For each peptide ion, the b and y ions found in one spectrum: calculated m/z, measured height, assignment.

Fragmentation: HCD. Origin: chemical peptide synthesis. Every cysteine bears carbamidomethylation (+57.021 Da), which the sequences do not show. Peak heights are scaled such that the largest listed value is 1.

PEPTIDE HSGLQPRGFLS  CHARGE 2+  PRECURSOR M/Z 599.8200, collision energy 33
mz:106.050; int:0.02; ion:y1,
mz:110.071; int:1.00; ion:imm. H,
mz:219.134; int:0.02; ion:y2,
mz:225.098; int:0.49; ion:b2,
mz:282.120; int:0.04; ion:b3,
mz:388.712; int:0.02; ion:b7^2,
mz:395.204; int:0.07; ion:b4,
mz:490.757; int:0.07; ion:b9^2,
mz:523.262; int:0.08; ion:b5,
mz:547.299; int:0.14; ion:b10^2,
mz:676.378; int:0.20; ion:y6,
mz:804.436; int:0.08; ion:y7,
mz:917.520; int:0.05; ion:y8,
mz:974.542; int:0.45; ion:y9,
mz:980.506; int:0.01; ion:b9,
mz:1061.574; int:0.59; ion:y10

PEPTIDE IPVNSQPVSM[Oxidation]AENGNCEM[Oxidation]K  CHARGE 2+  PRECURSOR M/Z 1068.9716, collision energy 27
mz:211.144; int:0.11; ion:b2,
mz:294.148; int:0.11; ion:y2,
mz:424.255; int:0.12; ion:b4,
mz:511.287; int:0.14; ion:b5,
mz:639.346; int:0.78; ion:b6,
mz:749.802; int:0.10; ion:y13^2,
mz:754.286; int:0.10; ion:y6,
mz:835.467; int:0.33; ion:b8,
mz:868.329; int:0.09; ion:y7,
mz:1012.430; int:0.39; ion:y18^2,
mz:1215.444; int:0.09; ion:y10,
mz:1269.614; int:0.09; ion:b12,
mz:1302.476; int:0.39; ion:y11,
mz:1498.597; int:1.00; ion:y13,
mz:1827.731; int:0.09; ion:y16,
mz:1926.799; int:0.08; ion:y17

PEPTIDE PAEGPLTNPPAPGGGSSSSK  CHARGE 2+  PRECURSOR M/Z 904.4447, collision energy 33
mz:147.113; int:0.01; ion:y1,
mz:169.097; int:0.06; ion:b2,
mz:234.145; int:0.02; ion:y2,
mz:298.140; int:0.08; ion:b3,
mz:321.177; int:0.03; ion:y3,
mz:355.161; int:0.08; ion:b4,
mz:408.209; int:0.03; ion:y4,
mz:452.214; int:0.02; ion:b5,
mz:495.241; int:0.02; ion:y5,
mz:514.754; int:0.05; ion:y12^2,
mz:552.262; int:0.03; ion:y6,
mz:565.298; int:0.07; ion:b6,
mz:609.284; int:0.02; ion:y7,
mz:666.346; int:0.08; ion:b7,
mz:727.368; int:0.03; ion:y16^2,
mz:755.878; int:0.01; ion:y17^2,
mz:763.358; int:0.53; ion:y9,
mz:780.389; int:0.17; ion:b8,
mz:834.395; int:0.07; ion:y10,
mz:877.441; int:0.03; ion:b9,
mz:931.448; int:0.20; ion:y11,
mz:1028.501; int:1.00; ion:y12,
mz:1045.531; int:0.05; ion:b11,
mz:1142.544; int:0.13; ion:y13,
mz:1243.591; int:0.07; ion:y14,
mz:1453.728; int:0.02; ion:y16,
mz:1510.750; int:0.02; ion:y17

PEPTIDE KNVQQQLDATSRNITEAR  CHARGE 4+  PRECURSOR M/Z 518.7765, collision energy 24
mz:175.119; int:0.01; ion:y1,
mz:235.640; int:0.02; ion:b4^2,
mz:246.156; int:0.03; ion:y2,
mz:299.669; int:0.09; ion:b5^2,
mz:342.214; int:0.06; ion:b3,
mz:363.698; int:0.14; ion:b6^2,
mz:375.199; int:0.01; ion:y3,
mz:420.240; int:0.05; ion:b7^2,
mz:449.572; int:0.02; ion:y12^3,
mz:470.272; int:0.09; ion:b4,
mz:473.757; int:0.06; ion:y8^2,
mz:476.246; int:0.03; ion:y4,
mz:477.754; int:0.02; ion:b8^2,
mz:492.258; int:0.01; ion:y13^3,
mz:513.272; int:0.02; ion:b9^2,
mz:524.281; int:0.17; ion:y9^2,
mz:534.945; int:0.02; ion:y14^3,
mz:559.799; int:0.28; ion:y10^2,
mz:577.631; int:0.01; ion:y15^3,
mz:598.331; int:0.07; ion:b5,
mz:617.313; int:1.00; ion:y11^2,
mz:673.855; int:0.39; ion:y12^2,
mz:726.389; int:0.14; ion:b6,
mz:737.884; int:0.07; ion:y13^2,
mz:839.473; int:0.01; ion:b7

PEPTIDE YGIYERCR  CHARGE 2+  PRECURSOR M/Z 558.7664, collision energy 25
mz:175.119; int:0.59; ion:y1,
mz:221.092; int:0.40; ion:b2,
mz:334.176; int:0.62; ion:b3,
mz:335.150; int:0.21; ion:y2,
mz:392.182; int:0.34; ion:y5^2,
mz:448.724; int:0.43; ion:y6^2,
mz:477.235; int:0.64; ion:y7^2,
mz:491.251; int:1.00; ion:y3,
mz:620.293; int:0.14; ion:y4,
mz:626.282; int:0.45; ion:b5,
mz:782.383; int:0.22; ion:b6,
mz:783.357; int:0.17; ion:y5,
mz:942.414; int:0.45; ion:b7

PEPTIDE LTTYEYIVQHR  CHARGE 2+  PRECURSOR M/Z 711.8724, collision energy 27
mz:175.119; int:0.12; ion:y1,
mz:215.139; int:0.19; ion:b2,
mz:312.178; int:0.20; ion:y2,
mz:316.187; int:0.06; ion:b3,
mz:408.230; int:0.04; ion:y6^2,
mz:440.236; int:0.36; ion:y3,
mz:472.751; int:0.08; ion:y7^2,
mz:479.250; int:0.04; ion:b4,
mz:539.305; int:0.53; ion:y4,
mz:554.283; int:0.29; ion:y8^2,
mz:604.807; int:0.76; ion:y9^2,
mz:608.293; int:0.08; ion:b5,
mz:652.389; int:0.49; ion:y5,
mz:655.330; int:0.42; ion:y10^2,
mz:771.356; int:0.09; ion:b6,
mz:815.452; int:1.00; ion:y6,
mz:884.440; int:0.02; ion:b7,
mz:944.495; int:0.77; ion:y7,
mz:1107.558; int:0.50; ion:y8,
mz:1208.606; int:0.51; ion:y9,
mz:1309.654; int:0.06; ion:y10

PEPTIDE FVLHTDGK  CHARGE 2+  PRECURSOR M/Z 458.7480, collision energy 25
mz:147.113; int:0.08; ion:y1,
mz:204.134; int:0.48; ion:y2,
mz:247.144; int:0.48; ion:b2,
mz:279.138; int:0.05; ion:y5^2,
mz:319.161; int:0.03; ion:y3,
mz:335.680; int:0.35; ion:y6^2,
mz:360.228; int:0.03; ion:b3,
mz:385.214; int:0.14; ion:y7^2,
mz:420.209; int:0.20; ion:y4,
mz:497.287; int:0.06; ion:b4,
mz:557.268; int:0.37; ion:y5,
mz:598.335; int:0.02; ion:b5,
mz:670.352; int:1.00; ion:y6,
mz:713.362; int:0.30; ion:b6,
mz:769.420; int:0.11; ion:y7,
mz:770.383; int:0.01; ion:b7

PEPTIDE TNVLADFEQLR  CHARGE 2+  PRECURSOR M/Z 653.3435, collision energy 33
mz:175.119; int:0.10; ion:y1,
mz:216.098; int:1.00; ion:b2,
mz:288.203; int:0.04; ion:y2,
mz:315.166; int:0.42; ion:b3,
mz:416.262; int:0.06; ion:y3,
mz:428.250; int:0.03; ion:b4,
mz:499.287; int:0.02; ion:b5,
mz:545.304; int:0.05; ion:y4,
mz:692.373; int:0.28; ion:y5,
mz:807.400; int:0.30; ion:y6,
mz:878.437; int:0.69; ion:y7,
mz:991.521; int:0.59; ion:y8,
mz:1090.589; int:0.19; ion:y9

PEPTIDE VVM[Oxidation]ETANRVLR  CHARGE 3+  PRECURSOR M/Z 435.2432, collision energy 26
mz:175.119; int:0.03; ion:y1,
mz:199.144; int:0.10; ion:b2,
mz:346.180; int:0.02; ion:b3,
mz:415.254; int:0.05; ion:y7^2,
mz:479.775; int:0.18; ion:y8^2,
mz:553.293; int:1.00; ion:y9^2,
mz:602.827; int:0.28; ion:y10^2

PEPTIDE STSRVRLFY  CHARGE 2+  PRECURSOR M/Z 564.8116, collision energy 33
mz:182.081; int:1.00; ion:y1,
mz:189.087; int:0.59; ion:b2,
mz:329.150; int:0.64; ion:y2,
mz:344.198; int:0.87; ion:b6^2,
mz:400.741; int:0.26; ion:b7^2,
mz:427.256; int:0.07; ion:y6^2,
mz:432.220; int:0.19; ion:b4,
mz:442.234; int:0.03; ion:y3,
mz:470.772; int:0.19; ion:y7^2,
mz:474.275; int:0.83; ion:b8^2,
mz:521.296; int:0.07; ion:y8^2,
mz:531.289; int:0.06; ion:b5,
mz:598.335; int:0.23; ion:y4,
mz:687.390; int:0.03; ion:b6,
mz:697.403; int:0.36; ion:y5,
mz:940.536; int:0.02; ion:y7

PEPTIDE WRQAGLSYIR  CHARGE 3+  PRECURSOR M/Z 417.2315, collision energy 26
mz:175.119; int:0.07; ion:y1,
mz:226.137; int:0.03; ion:y3^2,
mz:236.127; int:0.02; ion:b3^2,
mz:269.653; int:0.08; ion:y4^2,
mz:271.645; int:0.01; ion:b4^2,
mz:288.203; int:0.22; ion:y2,
mz:300.156; int:0.07; ion:b5^2,
mz:326.195; int:0.02; ion:y5^2,
mz:356.698; int:0.03; ion:b6^2,
mz:400.214; int:0.03; ion:b7^2,
mz:451.266; int:0.33; ion:y3,
mz:471.246; int:0.07; ion:b3,
mz:532.304; int:0.21; ion:y9^2,
mz:538.298; int:1.00; ion:y4,
mz:542.283; int:0.05; ion:b4,
mz:599.305; int:0.58; ion:b5,
mz:651.382; int:0.13; ion:y5,
mz:708.404; int:0.11; ion:y6,
mz:712.389; int:0.18; ion:b6,
mz:799.421; int:0.03; ion:b7

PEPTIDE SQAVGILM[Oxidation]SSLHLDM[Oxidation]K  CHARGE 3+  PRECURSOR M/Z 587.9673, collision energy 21
mz:216.098; int:0.36; ion:b2,
mz:287.135; int:0.19; ion:b3,
mz:294.148; int:0.03; ion:y2,
mz:386.203; int:0.07; ion:b4,
mz:547.254; int:0.02; ion:y9^2,
mz:603.797; int:0.08; ion:y10^2,
mz:660.339; int:0.05; ion:y11^2,
mz:688.849; int:0.55; ion:y12^2,
mz:734.877; int:0.02; ion:b14^2,
mz:738.383; int:0.34; ion:y13^2,
mz:773.902; int:1.00; ion:y14^2